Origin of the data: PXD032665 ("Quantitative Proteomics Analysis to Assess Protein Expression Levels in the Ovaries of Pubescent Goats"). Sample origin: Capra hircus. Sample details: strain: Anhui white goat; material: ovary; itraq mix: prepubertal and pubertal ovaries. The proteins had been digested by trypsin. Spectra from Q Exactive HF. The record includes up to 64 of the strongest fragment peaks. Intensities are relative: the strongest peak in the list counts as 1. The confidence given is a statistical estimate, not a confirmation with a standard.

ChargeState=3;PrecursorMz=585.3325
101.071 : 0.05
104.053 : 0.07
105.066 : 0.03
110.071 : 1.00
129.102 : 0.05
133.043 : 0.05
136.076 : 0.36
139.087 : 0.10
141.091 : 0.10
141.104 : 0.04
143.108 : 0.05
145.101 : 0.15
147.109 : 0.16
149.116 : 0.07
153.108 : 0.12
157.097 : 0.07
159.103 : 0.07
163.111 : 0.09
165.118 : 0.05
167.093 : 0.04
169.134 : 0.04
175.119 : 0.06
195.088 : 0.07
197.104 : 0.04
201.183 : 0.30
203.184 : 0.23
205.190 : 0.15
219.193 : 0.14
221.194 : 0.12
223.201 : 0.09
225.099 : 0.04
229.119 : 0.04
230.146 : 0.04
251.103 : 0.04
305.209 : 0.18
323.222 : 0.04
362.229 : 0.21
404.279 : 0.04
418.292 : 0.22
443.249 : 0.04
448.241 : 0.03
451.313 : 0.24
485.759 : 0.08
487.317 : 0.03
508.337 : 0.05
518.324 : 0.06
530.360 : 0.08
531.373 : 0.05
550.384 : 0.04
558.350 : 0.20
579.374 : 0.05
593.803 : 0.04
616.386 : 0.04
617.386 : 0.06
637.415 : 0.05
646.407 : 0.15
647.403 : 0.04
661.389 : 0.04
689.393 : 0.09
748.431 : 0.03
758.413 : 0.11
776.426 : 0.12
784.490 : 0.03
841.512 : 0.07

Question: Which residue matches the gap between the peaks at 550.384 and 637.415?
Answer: Delta = 87.031; match: serine (S) (residue mass 87.032).

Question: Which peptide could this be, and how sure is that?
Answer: (itraq8)-GPVMSHGFSVK(itraq8)
Probability: 0.99

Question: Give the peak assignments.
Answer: 451.313 = y1; 550.384 = y2; 637.415 = y3; 784.490 = y4; 841.512 = y5; 362.229 = b1; 558.350 = b3; 689.393 = b4; 776.426 = b5; 485.759 = b7^2; 758.413 = b5-H2O; 448.241 = b6-H2O^2; 593.803 = b9-H2O^2; 530.360 = a3; 748.431 = a5; 104.053 = imm. M; 110.071 = imm. H; 305.209 = tag ion

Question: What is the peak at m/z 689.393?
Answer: For m/z 689.393, the assignment is b4: the first 4 residues (GPVM), charge 1+.

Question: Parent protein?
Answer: Fibronectin type III domain-containing protein 3B (FNDC3B, A0A452FV79), residues 585 to 595 (shared; other genes: 4).

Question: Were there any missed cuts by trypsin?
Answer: No missed sites.